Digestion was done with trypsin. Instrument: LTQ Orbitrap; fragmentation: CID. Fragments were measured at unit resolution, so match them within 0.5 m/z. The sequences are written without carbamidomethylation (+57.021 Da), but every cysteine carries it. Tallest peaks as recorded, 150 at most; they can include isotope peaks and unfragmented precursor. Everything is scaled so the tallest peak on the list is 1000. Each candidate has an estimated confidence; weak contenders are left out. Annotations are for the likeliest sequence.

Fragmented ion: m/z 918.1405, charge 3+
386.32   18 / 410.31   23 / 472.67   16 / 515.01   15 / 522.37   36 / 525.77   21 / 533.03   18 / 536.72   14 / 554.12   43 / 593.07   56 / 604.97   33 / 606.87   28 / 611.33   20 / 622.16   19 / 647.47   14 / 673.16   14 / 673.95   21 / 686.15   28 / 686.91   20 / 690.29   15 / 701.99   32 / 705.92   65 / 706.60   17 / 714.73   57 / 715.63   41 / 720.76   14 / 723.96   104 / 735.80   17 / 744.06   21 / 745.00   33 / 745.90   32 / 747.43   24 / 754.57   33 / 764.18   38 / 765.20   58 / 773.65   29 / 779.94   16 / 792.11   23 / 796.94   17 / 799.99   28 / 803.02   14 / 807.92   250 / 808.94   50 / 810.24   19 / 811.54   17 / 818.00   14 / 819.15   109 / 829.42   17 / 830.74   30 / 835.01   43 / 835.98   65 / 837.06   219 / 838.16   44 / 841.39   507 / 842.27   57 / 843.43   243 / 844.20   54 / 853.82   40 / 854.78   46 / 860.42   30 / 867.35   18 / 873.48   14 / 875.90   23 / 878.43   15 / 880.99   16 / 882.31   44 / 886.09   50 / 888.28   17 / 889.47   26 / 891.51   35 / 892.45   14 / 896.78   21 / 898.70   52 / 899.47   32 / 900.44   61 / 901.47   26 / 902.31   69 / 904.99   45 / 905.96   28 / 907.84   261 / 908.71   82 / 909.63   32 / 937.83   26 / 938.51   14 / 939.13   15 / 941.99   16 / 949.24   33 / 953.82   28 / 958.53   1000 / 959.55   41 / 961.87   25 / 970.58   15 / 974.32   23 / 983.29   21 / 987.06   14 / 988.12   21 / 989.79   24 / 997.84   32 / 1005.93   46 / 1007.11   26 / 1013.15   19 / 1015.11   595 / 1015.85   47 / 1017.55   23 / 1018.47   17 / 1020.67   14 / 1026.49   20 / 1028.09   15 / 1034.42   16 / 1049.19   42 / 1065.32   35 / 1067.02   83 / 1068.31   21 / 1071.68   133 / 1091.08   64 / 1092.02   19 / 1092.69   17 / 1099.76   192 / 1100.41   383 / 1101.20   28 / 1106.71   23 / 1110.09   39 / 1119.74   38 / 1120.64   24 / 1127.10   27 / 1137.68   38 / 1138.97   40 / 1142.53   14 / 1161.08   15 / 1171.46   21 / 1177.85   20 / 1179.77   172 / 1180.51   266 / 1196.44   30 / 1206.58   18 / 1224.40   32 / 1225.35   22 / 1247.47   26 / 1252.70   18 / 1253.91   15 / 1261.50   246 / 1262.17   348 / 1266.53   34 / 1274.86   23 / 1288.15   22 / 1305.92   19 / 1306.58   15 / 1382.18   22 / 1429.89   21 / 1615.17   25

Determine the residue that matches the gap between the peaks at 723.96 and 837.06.
Measured gap 113.10 versus residue mass 113.08: a match to leucine or isoleucine (L/I).

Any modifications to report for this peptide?
No reportable modification.

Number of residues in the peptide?
Residue count: 25.

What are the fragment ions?
686.15 → y12^2
764.18 → y14^2 +VG
807.92 → y15^2 +S
843.43 → y16^2 +A
907.84 → y17^2 +E
958.53 → y18^2 +T
1015.11 → y19^2 +L
1071.68 → y20^2 +L
1100.41 → y21^2 +G
1180.51 → y22^2 +C
1261.50 → y23^2 +Y
841.39 → y23^3
723.96 → b6
837.06 → b7 +L
1067.02 → b9 +TE
819.15 → b7-H2O
838.16 → b7 iso1

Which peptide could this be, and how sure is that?
1. TEYCGLLTEASVGQTVVANGWVNKR (prob. 0.99)

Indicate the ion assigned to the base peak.
The peak at m/z 958.53 belongs to y18^2, i.e. the last 18 residues (TEASVGQTVVANGWVNKR), charge 2+.